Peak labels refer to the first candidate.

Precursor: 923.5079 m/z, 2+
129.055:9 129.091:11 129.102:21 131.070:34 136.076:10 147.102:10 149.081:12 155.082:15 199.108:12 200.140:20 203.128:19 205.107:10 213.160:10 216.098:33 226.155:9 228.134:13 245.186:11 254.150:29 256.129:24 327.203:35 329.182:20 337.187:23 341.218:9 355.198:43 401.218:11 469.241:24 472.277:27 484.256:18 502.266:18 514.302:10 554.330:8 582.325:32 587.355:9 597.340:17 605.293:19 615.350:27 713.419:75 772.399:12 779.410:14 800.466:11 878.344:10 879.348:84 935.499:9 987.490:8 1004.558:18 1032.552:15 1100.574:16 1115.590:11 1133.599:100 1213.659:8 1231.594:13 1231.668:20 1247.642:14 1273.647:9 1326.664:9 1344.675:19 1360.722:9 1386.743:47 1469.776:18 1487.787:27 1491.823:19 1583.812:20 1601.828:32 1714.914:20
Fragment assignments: 245.186 -> y2+, 713.419 -> y7+, 1231.668 -> y12+, 1491.823 -> y14+, 199.108 -> b2+, 256.129 -> b3+, 355.198 -> b4+, 502.266 -> b5+, 615.350 -> b6+, 800.466 -> b8+, 1004.558 -> b10+, 1133.599 -> b11+, 1386.743 -> b14+, 1487.787 -> b15+, 1601.828 -> b16+, 1714.914 -> b17+, 341.218 -> y3-H2O+, 1213.659 -> y12-H2O+, 337.187 -> b4-H2O+, 484.256 -> b5-H2O+, 597.340 -> b6-H2O+, 1115.590 -> b11-H2O+, 1469.776 -> b15-H2O+, 1583.812 -> b16-H2O+, 228.134 -> a3+, 327.203 -> a4+, 587.355 -> a6+, 155.082 -> internal-PG, 216.098 -> internal-TN, 254.150 -> internal-PGV, 329.182 -> internal-TNI, 401.218 -> internal-PGVF, 469.241 -> internal-PGVTN, 514.302 -> internal-PGVFI, 582.325 -> internal-PGVTNI
Suggested sequence: TPGVFIGKGFEPGVTNIL
Conf.: 99%
Other candidates: none in contention
Error: -1.3 ppm | Share of listed intensity explained: 65% | Cleavages seen: 12 of 17 | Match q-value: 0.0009 | Protein: Periostin (POSTN, Q15063) | Position in protein: 568-585 | Protein's organism: Homo sapiens

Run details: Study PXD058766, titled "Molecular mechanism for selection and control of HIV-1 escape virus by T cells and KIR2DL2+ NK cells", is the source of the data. The study covers Homo sapiens and Human immunodeficiency virus 1. Experimental condition: strain: CD4.221-C*12:02; material: B lymphoblastoid cells; treatment: HIV-1 NL4-3 PolV472A infection; genotype: virus Pol V472A mutant; time: 3 days post infection; extract: HLA class I peptides (W6/32 immunoprecipitation); fraction: even fraction pool. The peptides were measured without protease digestion. The peptides were measured on Q Exactive HF.